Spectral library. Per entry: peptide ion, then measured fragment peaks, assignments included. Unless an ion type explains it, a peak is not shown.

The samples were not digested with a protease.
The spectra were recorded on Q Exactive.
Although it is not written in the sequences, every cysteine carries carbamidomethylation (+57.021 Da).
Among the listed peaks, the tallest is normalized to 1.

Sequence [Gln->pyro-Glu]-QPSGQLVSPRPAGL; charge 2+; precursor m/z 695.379
141.10, 0.01 internal-PA-CO
145.06, 0.11 internal-SG
169.10, 0.04 internal-PA
171.11, 0.02 y(2)-H2O+
181.10, 0.03 a(2)+
186.09, 0.02 internal-GQ
209.09, 0.06 b(2)+
255.11, 0.02 internal-SGQ-H2O
273.12, 0.36 internal-SGQ
296.12, 0.03 b(3)+
335.14, 0.02 b(4)-H2O+
353.15, 0.10 b(4)+
357.21, 0.06 y(4)+
370.17, 0.17 internal-PSGQ
453.21, 0.02 a(5)+
481.20, 0.55 b(5)+
510.31, 0.03 y(10)-H2O++
513.32, 0.06 y(5)+
594.29, 0.35 b(6)+
610.37, 0.40 y(6)+
693.36, 0.03 b(7)+
697.40, 1.00 y(7)+
796.47, 0.60 y(8)+
909.55, 0.45 y(9)+
Est. probability: 0.99

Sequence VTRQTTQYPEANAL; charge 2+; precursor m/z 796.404
158.09, 0.07 internal-AN-CO
186.09, 0.13 internal-AN
199.11, 0.08 internal-PE-CO
203.14, 0.02 y(2)+
227.10, 0.20 internal-PE
230.11, 0.02 internal-QT
298.14, 0.18 internal-PEA
317.18, 0.03 y(3)+
357.23, 0.02 b(3)+
386.17, 0.02 internal-EANA
390.16, 0.02 internal-YPE
412.18, 0.16 internal-PEAN
480.75, 0.02 b(8)-H2O++
483.22, 0.23 internal-PEANA
558.34, 0.02 a(5)+
586.33, 0.03 b(5)+
597.29, 0.16 y(6)-NH3+
614.32, 0.20 y(6)+
687.38, 0.07 b(6)+
730.86, 0.10 b(13)++
777.38, 0.07 y(7)+
787.44, 0.08 a(7)+
815.44, 0.38 b(7)+
950.51, 0.53 a(8)+
961.47, 0.03 b(8)-NH3+
978.50, 1.00 b(8)+
1176.60, 0.07 a(10)+
1204.60, 0.21 b(10)+
1247.64, 0.04 a(11)+
1275.63, 0.13 b(11)+
1389.67, 0.06 b(12)+
Est. probability: 0.90

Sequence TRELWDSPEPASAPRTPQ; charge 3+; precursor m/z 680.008
141.10, 0.20 internal-PA-CO
147.08, 0.21 y(1)+
159.09, 0.04 immonium W
169.10, 0.18 internal-PA
185.09, 0.07 internal-SP
199.11, 0.13 internal-TP
227.10, 0.26 y(2)-NH3+
238.12, 0.11 internal-PAS-H2O
244.13, 0.07 y(2)+
254.16, 0.04 internal-PR
256.13, 0.09 internal-PAS
258.16, 0.03 b(2)+
300.17, 0.05 internal-LW
324.16, 0.04 internal-PEP
327.17, 0.05 y(3)-H2O+
370.17, 0.04 b(3)-NH3+
435.71, 0.04 b(7)-H2O++
453.74, 0.06 y(9)-H2O++
462.75, 0.29 y(9)++
500.28, 0.14 b(4)+
580.32, 0.04 y(5)-H2O+
598.33, 1.00 y(5)+
669.37, 0.13 y(6)+
686.36, 0.13 b(5)+
756.40, 0.87 y(7)+
801.39, 0.54 b(6)+
827.44, 0.37 y(8)+
870.41, 0.23 b(7)-H2O+
888.42, 0.54 b(7)+
924.49, 0.98 y(9)+
1086.53, 0.43 a(9)+
1114.52, 0.79 b(9)+
Est. probability: 0.99

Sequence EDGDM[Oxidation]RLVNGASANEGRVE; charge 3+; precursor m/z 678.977
148.06, 0.05 y(1)+
159.08, 0.07 internal-AS
172.07, 0.12 internal-NG
198.09, 0.06 internal-GAS-H2O
216.10, 0.05 internal-GAS
227.07, 0.14 b(2)-H2O+
243.11, 0.05 internal-NGA
247.13, 0.05 y(2)+
351.63, 0.15 b(6)-H2O++
399.12, 0.07 b(4)-H2O+
457.22, 0.05 internal-NEGR
460.25, 0.62 y(4)+
514.73, 0.05 b(9)-H2O++
543.24, 0.27 b(10)-H2O++
546.15, 0.05 b(5)-H2O+
571.29, 0.07 y(5)-H2O+
589.29, 0.32 y(5)+
686.31, 0.12 y(6)-NH3+
702.25, 0.27 b(6)-H2O+
703.34, 0.87 y(6)+
720.26, 0.06 b(6)+
757.34, 0.07 y(7)-NH3+
774.37, 0.49 y(7)+
815.34, 0.31 b(7)-H2O+
833.34, 0.09 b(7)+
843.40, 0.07 y(8)-H2O+
844.38, 0.17 y(8)-NH3+
861.41, 1.00 y(8)+
868.42, 0.05 b(8)-CH4SO+
895.92, 0.05 y(17)++
914.40, 0.22 b(8)-H2O+
989.47, 0.26 y(10)+
1028.45, 0.06 b(9)-H2O+
1046.46, 0.05 b(9)+
1085.47, 0.19 b(10)-H2O+
1103.51, 0.33 y(11)+
1156.50, 0.04 b(11)-H2O+
1174.51, 0.06 b(11)+
Est. probability: 0.99

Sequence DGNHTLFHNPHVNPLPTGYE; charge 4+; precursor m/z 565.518
148.06, 0.61 y(1)+
171.11, 0.04 internal-PT-CO
181.10, 0.20 internal-PT-H2O
199.11, 0.11 internal-PT
212.10, 0.05 internal-NP
238.12, 0.32 internal-PTG-H2O
252.11, 0.03 internal-NH
256.13, 0.15 internal-PTG
311.12, 0.13 y(2)+
448.23, 0.05 internal-NPHV
495.23, 0.68 b(13)+++
518.74, 0.04 b(9)++
525.21, 0.04 b(5)+
527.58, 0.25 b(14)+++
620.28, 0.04 b(6)-H2O+
626.79, 0.04 b(11)-H2O++
635.79, 0.24 b(11)++
638.29, 0.04 b(6)+
685.33, 0.20 b(12)++
733.34, 0.05 b(13)-H2O++
742.35, 1.00 b(13)++
782.36, 0.08 b(14)-NH3++
785.35, 0.08 b(7)+
790.87, 0.17 b(14)++
847.42, 0.28 b(15)++
922.42, 0.08 b(8)+
1036.46, 0.16 b(9)+
1270.57, 0.04 b(11)+
Est. probability: 0.99